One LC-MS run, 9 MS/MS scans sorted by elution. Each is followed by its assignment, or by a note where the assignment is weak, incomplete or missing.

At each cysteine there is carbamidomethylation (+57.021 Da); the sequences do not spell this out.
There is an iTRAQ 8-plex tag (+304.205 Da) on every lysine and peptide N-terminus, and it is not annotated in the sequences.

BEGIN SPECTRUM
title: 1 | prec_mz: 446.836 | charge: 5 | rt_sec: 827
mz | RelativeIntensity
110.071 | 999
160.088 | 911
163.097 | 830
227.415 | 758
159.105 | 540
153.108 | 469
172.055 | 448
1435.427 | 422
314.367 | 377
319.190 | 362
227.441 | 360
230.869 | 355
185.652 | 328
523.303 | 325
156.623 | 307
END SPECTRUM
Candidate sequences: no confident match

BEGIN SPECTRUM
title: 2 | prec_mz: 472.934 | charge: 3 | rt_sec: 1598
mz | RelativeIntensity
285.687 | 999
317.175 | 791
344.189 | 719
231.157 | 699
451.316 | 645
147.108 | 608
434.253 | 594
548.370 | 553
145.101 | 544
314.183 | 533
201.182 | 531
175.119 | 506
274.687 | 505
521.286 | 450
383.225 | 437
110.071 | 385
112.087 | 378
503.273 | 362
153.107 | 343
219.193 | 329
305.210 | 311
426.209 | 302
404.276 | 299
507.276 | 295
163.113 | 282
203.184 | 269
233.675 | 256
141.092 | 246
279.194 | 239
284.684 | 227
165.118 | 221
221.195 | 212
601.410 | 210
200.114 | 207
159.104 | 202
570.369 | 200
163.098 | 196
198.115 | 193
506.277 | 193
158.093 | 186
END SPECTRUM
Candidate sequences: {"ESFSNPK": "45%"}
Assigned peaks: 451.32 y1 | 434.25 b1 | 548.37 y2 | 274.69 y2(2+) | 521.29 b2 | 503.27 b2-18 | 305.21 tag ion

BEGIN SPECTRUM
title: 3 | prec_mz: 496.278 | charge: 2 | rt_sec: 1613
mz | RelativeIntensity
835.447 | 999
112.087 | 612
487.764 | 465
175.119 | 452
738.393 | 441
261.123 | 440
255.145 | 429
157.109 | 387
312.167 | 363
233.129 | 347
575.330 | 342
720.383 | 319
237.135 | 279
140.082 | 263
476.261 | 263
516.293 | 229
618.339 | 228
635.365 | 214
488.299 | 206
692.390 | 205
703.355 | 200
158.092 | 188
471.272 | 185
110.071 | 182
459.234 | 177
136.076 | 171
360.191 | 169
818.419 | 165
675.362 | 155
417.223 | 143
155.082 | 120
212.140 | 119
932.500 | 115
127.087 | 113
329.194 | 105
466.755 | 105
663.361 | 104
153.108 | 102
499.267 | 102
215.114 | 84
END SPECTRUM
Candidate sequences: {"ASEAGPR": "45%"}
Assigned peaks: 112.09 imm R-17 | 487.76 p-17(2+) | 175.12 y1 | 255.15 y2-17 | 157.11 y1-18 | 312.17 y3-17 | 720.38 b5 | 635.37 a4 | 692.39 a5 | 158.09 y1-17 | 329.19 y3 | 663.36 b4

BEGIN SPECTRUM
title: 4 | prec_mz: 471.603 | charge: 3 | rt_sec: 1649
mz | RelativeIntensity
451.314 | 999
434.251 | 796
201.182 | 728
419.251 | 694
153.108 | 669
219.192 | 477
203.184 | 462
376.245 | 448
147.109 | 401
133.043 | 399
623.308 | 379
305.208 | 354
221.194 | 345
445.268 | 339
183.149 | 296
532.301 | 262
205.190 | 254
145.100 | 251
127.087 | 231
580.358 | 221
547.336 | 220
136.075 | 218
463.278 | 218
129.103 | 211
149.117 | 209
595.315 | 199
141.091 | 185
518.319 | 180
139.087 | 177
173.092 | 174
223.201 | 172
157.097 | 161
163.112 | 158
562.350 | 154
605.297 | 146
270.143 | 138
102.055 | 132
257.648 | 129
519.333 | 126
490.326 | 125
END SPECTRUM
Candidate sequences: {"ASCPLEK": "85%"}
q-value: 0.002
Order not fixed by the main ion series: P4-L5
Assigned peaks: 451.31 y1 | 376.25 b1 | 133.04 imm C(cam) | 623.31 b3 | 305.21 tag ion | 445.27 b2-18 | 580.36 y2 | 463.28 b2 | 595.32 a3 | 562.35 y2-18 | 605.30 b3-18 | 102.06 imm E

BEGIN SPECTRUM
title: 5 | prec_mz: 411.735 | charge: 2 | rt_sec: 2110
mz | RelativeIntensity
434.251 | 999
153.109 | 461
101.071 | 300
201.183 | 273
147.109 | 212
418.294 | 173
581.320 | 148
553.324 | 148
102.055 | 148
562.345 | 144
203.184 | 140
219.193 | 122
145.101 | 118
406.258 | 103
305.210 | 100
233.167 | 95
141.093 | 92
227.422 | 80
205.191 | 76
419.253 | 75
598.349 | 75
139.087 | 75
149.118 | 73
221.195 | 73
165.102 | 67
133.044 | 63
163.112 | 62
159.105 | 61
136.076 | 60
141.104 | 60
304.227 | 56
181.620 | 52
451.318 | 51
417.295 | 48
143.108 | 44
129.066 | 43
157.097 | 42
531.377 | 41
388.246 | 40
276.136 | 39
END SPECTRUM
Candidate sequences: not identified

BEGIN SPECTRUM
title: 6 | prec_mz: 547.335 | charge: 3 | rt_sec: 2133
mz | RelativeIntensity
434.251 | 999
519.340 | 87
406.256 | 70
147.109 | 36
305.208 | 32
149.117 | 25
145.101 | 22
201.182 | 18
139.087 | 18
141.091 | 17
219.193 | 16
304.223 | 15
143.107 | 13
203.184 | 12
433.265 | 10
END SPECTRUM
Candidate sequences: unknown

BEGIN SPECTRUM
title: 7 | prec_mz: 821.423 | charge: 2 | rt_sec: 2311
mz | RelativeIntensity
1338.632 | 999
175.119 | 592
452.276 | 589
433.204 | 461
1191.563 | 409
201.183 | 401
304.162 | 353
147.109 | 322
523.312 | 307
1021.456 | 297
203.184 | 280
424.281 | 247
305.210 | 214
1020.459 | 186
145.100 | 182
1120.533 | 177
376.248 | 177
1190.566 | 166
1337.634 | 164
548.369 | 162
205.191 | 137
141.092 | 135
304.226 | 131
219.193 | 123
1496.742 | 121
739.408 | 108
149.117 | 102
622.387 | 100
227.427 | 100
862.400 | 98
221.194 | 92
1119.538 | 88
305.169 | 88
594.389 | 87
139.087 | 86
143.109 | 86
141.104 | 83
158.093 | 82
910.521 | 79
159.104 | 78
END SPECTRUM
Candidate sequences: {"FAVGTSGLGDEER": "98%"}
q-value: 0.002
Order not fixed by the main ion series: G4-D10
Assigned peaks: 175.12 y1 | 433.20 y3 | 304.16 y2 | 305.21 tag ion | 1020.46 y10 | 1190.57 y12 | 622.39 b3 | 1119.54 y11 | 594.39 a3 | 158.09 y1-17

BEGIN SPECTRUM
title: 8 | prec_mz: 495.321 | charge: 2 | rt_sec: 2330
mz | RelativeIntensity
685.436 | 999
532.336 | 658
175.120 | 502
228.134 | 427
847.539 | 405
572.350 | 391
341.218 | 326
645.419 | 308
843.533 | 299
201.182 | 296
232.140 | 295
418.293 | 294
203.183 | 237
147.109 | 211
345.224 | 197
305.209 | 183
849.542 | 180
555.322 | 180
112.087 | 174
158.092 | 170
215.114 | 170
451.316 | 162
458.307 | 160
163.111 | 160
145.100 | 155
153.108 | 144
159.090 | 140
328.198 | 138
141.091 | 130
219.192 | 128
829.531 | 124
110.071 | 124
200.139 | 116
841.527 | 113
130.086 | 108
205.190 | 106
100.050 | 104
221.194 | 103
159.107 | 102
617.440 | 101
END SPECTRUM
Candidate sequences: {"GGLLLGR": "65%"}
Assigned peaks: 532.34 b3 | 175.12 y1 | 645.42 b4 | 232.14 y2 | 345.22 y3 | 305.21 tag ion | 112.09 imm R-17 | 158.09 y1-17 | 215.11 y2-17 | 458.31 y4 | 328.20 y3-17

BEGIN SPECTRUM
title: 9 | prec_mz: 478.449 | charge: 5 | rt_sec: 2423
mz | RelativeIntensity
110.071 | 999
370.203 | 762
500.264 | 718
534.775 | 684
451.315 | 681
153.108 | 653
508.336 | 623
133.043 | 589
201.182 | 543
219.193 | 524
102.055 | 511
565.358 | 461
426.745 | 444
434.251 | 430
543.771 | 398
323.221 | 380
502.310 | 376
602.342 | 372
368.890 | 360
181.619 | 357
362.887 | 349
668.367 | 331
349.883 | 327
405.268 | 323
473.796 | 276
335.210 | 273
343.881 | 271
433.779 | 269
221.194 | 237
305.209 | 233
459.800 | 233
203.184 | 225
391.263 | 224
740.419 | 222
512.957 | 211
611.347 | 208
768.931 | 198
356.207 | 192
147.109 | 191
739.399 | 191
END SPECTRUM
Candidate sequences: {"EKHYECHQCGK": "70%"}
Assigned peaks: 110.07 imm H | 451.32 y1 | 508.34 y2 | 133.04 imm C(cam) | 102.06 imm E | 434.25 b1 | 502.31 b3(2+) | 668.37 y3 | 335.21 b3(3+) | 433.78 b2(2+) | 305.21 tag ion

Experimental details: Organism: Capra hircus. Sample conditions: strain: Anhui white goat; material: ovary; itraq mix: prepubertal and pubertal ovaries. The peptides come from proteins digested with trypsin. Run on Q Exactive HF.